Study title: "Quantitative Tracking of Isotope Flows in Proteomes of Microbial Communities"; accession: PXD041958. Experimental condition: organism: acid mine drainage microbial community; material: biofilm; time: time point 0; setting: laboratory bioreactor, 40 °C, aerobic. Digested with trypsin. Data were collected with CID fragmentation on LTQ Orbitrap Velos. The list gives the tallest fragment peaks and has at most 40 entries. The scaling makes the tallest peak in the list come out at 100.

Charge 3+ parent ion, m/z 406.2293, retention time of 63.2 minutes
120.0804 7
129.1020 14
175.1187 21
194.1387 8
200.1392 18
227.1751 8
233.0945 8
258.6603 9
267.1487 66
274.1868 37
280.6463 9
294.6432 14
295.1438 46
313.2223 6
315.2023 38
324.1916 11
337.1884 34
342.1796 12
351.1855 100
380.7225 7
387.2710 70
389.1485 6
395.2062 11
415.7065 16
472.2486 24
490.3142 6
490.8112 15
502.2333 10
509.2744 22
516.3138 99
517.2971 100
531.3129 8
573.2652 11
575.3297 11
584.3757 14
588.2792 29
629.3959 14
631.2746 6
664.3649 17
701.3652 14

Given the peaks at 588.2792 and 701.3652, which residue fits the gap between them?
For a gap of 113.0860, the match is leucine or isoleucine (L/I), with residue mass 113.0841.

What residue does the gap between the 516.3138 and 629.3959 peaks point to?
The gap is 113.0821, which matches leucine or isoleucine (L/I), residue mass 113.0841.

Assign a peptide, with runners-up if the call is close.
1) AKAGEMLELVR (99%)

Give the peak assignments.
  175.1187 y1
  274.1868 y2
  387.2710 y3
  194.1387 y3++
  516.3138 y4
  258.6603 y4++
  629.3959 y5
  315.2023 y5++
  380.7225 y6++
  509.2744 y9++
  200.1392 b2
  588.2792 b6
  294.6432 b6++
  701.3652 b7
  351.1855 b7++
  415.7065 b8++
  472.2486 b9++
  342.1796 b7-H2O++
  389.1485 int(AGEM)

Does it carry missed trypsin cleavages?
The chain stayed uncut after K2, which makes 1.

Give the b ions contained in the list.
b2, b6, b7, b8 and b9.

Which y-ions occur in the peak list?
y1, y2, y3, y4, y5, y6 and y9.